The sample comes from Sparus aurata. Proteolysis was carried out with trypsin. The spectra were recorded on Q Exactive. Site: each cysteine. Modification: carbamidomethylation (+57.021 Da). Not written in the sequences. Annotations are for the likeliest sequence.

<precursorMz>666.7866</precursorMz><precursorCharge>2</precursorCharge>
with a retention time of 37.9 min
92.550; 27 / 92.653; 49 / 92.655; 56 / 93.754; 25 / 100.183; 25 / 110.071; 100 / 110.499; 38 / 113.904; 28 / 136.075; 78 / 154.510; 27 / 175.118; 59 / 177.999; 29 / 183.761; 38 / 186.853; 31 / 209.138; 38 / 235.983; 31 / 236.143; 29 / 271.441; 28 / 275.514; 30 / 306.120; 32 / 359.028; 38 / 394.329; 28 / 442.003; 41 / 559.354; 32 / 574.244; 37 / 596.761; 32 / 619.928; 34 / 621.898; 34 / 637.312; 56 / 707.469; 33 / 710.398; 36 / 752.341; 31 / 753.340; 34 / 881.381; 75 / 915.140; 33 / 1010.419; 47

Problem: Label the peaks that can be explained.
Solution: 110.07 immonium H | 175.12 y1 | 306.12 b3-17 | 574.24 y9^2+ | 637.31 y5 | 752.34 y6 | 881.38 y7 | 1010.42 y8

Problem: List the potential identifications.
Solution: ANHEEDLMSMR (very high)